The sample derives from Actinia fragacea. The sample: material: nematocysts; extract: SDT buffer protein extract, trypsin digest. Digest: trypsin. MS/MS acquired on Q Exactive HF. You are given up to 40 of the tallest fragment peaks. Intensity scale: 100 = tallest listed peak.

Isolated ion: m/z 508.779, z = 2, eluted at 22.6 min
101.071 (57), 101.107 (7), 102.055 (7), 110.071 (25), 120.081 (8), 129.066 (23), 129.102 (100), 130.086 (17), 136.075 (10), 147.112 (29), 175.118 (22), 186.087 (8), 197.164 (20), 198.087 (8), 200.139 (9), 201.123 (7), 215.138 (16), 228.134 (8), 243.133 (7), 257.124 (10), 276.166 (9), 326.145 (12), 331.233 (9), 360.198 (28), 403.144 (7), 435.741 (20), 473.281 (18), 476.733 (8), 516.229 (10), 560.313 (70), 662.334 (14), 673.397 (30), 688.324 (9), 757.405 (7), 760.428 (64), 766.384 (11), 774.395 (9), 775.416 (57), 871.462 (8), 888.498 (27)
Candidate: GAQSLSLGQR [confident]
Mods: none | Molecular formula: C41H73N15O15 | Share of listed intensity explained: 46% | Bond coverage: 7 of 9 | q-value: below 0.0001 | Protein match: Cytochrome b-c1 complex subunit 7 (LOC116290071, A0A6P8HJP9) | Position in protein: 11-20 | Precursor neutral mass: 1015.543 Da | Residues the ladder does not order: G1-A2, G8-Q9
Fragment ions: y5 = 560.313; y7 = 760.428; a2 = 101.071; y6 = 673.397; y3 = 360.198; b2 = 129.066; y1 = 175.118; y8-H2O 2+ = 435.741; y4 = 473.281; b4-H2O = 326.145; b3 = 257.124; y8-NH3 = 871.462; internal-GQ = 186.087; internal-SL = 201.123
Probable second peptide in the scan: KILTDDALK, charge 2, m/z 508.80; its peaks: y1 = 147.112; y3 = 331.233; y6 = 662.334; b7 = 757.405; y7 = 775.416; y8 = 888.498